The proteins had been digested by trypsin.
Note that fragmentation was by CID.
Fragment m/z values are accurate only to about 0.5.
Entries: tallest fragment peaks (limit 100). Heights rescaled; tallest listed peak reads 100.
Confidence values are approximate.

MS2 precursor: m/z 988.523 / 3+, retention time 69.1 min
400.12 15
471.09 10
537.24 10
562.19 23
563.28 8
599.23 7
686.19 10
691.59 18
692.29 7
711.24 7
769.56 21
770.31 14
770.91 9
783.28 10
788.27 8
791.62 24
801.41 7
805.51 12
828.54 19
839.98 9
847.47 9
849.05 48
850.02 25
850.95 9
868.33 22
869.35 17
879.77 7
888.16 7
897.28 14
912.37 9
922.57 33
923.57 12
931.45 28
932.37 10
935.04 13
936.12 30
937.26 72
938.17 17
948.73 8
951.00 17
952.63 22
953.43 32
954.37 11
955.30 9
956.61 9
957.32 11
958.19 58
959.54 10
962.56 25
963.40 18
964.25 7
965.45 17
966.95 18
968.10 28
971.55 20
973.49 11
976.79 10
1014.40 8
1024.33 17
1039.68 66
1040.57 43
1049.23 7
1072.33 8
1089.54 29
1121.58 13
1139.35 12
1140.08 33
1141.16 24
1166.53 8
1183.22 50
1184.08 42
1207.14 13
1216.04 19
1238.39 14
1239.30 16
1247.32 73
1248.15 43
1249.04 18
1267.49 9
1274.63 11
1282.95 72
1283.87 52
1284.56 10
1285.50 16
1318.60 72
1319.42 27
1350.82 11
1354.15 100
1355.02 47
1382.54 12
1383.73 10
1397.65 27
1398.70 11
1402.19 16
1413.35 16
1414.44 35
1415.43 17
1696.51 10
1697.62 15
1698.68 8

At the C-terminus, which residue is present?
Arginine (R).

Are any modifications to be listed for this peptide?
Yes. What should be reported: carbamidomethylation on the N-terminus.

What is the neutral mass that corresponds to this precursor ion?
2962.547 Da, from (m/z − 1.00728) × 3.

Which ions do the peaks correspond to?
400.12 (b4) | 471.09 (b5) | 599.23 (b6) | 686.19 (b7) | 692.29 (y14++) | 770.31 (y15++ or b8-NH3) | 791.62 (b15++) | 805.51 (y16++) | 828.54 (y8) | 839.98 (b16++ or y17-H2O++) | 849.05 (y17++) | 922.57 (y18++) | 958.19 (y19++) | 1014.40 (y10) | 1039.68 (y20++) | 1089.54 (y21++) | 1140.08 (y22++) | 1166.53 (b23++) | 1183.22 (y23++) | 1247.32 (y24++) | 1267.49 (b12) | 1282.95 (y25++) | 1318.60 (y26++) | 1354.15 (y27++)

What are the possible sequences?
(cam)-LSAAAQSTVYAFSARPLTGGEPVSLGSLR
Est. probability: 90%
Not ruled out: none in contention

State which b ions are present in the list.
b4, b5, b6, b7, b12, b15 and b23.

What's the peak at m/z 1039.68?
The identity of the m/z 1039.68 peak is y20++: the last 20 residues (YAFSARPLTGGEPVSLGSLR), charge 2+.

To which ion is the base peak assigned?
m/z 1354.15 corresponds to y27++, i.e. the last 27 residues (AAAQSTVYAFSARPLTGGEPVSLGSLR), charge 2+.